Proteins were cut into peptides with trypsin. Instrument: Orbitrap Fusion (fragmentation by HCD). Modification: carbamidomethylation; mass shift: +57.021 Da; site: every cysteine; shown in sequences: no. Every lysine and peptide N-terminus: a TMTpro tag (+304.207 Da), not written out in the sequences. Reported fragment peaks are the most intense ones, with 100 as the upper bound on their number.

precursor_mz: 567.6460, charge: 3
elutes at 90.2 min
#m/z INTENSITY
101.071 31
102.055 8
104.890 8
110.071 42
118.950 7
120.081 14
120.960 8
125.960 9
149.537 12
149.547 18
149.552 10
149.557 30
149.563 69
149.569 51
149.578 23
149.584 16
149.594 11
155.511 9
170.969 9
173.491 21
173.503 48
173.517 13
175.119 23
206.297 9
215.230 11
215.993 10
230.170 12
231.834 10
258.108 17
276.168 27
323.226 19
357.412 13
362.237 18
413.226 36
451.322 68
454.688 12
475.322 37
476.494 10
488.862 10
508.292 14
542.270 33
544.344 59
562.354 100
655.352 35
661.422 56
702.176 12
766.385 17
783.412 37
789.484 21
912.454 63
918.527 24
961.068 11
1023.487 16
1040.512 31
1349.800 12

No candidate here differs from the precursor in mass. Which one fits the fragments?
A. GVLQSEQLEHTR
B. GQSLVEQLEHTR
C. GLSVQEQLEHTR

C

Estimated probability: 99%
Annotated peaks:
101.071  immonium Q
102.055  immonium E
110.071  immonium H
175.119  y1
258.108  internal QE
276.168  y2
362.237  b1
413.226  y3
475.322  b2
542.270  y4
544.344  b3-H2O
562.354  b3
655.352  y5
661.422  b4
766.385  y6-NH3
783.412  y6
789.484  b5
912.454  y7
918.527  b6
1023.487  y8-NH3
1040.512  y8